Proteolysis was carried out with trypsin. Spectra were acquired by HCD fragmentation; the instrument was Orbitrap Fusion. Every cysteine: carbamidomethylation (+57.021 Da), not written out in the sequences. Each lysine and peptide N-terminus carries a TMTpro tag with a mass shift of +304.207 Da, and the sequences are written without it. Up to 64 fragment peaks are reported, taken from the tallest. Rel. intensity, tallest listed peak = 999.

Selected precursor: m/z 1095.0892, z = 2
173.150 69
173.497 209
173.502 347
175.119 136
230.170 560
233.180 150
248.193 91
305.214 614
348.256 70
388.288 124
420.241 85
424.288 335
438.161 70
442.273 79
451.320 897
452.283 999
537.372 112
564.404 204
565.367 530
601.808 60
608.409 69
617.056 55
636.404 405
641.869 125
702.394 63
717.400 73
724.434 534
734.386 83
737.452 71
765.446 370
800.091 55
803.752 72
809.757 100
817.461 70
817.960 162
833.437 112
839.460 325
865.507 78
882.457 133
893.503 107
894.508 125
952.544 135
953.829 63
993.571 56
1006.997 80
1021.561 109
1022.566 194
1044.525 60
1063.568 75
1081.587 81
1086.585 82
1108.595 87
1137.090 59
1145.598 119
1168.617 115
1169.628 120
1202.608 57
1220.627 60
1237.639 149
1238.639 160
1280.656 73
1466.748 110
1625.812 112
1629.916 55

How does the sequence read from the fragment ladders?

The precursor at m/z 1095.0892 with charge 2+ has a neutral mass of 2188.164 Da.

y-ion ladder, read starting at the C-terminus, from H2O plus a proton (19.018):
y1 451.320: +432.302 = K(+304.21)
y2 564.404: +113.084 = L/I
y3 724.434: +160.030 = C(+57.02)
y4 839.460: +115.026 = D
y5 952.544: +113.084 = L/I
y6 1081.587: +129.043 = E
y7 1168.617: +87.030 = S
Difference between MH+ and the last y ion: 1020.55 = a gap, not read here

The b ladder begins at 1.007 (a proton) and is read from the N-terminus:
b1 452.283: +451.276 = F with the terminal +304.21
b2 565.367: +113.084 = L/I
b3 636.404: +71.037 = A
b4 765.446: +129.042 = E
b5 893.503: +128.057 = Q
b6 1021.561: +128.058 = Q
b7 1108.595: +87.034 = S
b8 1237.639: +129.044 = E

With a calculated mass of 2188.170 Da, FLAEQQSEIDCLK is the matched peptide. Telling L from I takes more than these masses.

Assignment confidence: 0.99
Labelled peaks: 451.32 (y1); 564.40 (y2); 724.43 (y3); 839.46 (y4); 952.54 (y5); 1081.59 (y6); 1168.62 (y7); 452.28 (b1); 565.37 (b2); 636.40 (b3); 765.45 (b4); 893.50 (b5); 1021.56 (b6); 1108.60 (b7); 1237.64 (b8); 1063.57 (y6-H2O); 424.29 (a1); 537.37 (a2); 608.41 (a3); 737.45 (a4); 865.51 (a5); 993.57 (a6); 1086.59 (parent-NH3 2+); 305.21 (intact tag); 1169.63 (y7 isotope); 1238.64 (b8 isotope)